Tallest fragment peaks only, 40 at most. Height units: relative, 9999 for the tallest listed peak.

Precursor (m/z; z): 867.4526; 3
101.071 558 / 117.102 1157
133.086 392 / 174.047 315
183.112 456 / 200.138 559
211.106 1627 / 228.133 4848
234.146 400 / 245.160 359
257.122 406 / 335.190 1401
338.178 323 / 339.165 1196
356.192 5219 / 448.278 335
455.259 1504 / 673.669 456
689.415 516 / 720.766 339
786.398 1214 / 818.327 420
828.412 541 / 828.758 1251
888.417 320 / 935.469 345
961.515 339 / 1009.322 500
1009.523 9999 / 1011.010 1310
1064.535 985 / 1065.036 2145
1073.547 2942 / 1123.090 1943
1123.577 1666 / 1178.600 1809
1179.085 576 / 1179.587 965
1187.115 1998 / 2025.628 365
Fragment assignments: y2 +SK (234.15), y3 +T (335.19), y4 +I (448.28), y6 +QI (689.42), y8 +MD (935.47), y18++ (1009.52), y19++ +Q (1073.55), y20++ +V (1123.09), y21++ +Q (1187.12), b2 +VQ (228.13), b3 +Q (356.19), b4 +V (455.26), y19-NH3++ (1065.04), y21-NH3++ (1178.60), b2-NH3 (211.11), b3-H2O (338.18), b3-NH3 (339.17), b10-NH3 (1064.54), a2 (200.14), QQ internal (257.12), imm. Q (101.07)
ID: VQQVQPAMQAVIRTDMDQIITSK (0.90)
Elemental formula: C110H190N32O36S2 | Calculated monoisotopic mass: 2599.3462 Da | Neutral mass: 2599.336 Da

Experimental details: The sample was prepared from Homo sapiens. The sample: material: colorectal tissue, microdissected cells (FFPE); clinical group: normal mucosa. The proteins had been digested by trypsin. MS2 fragmentation method: HCD.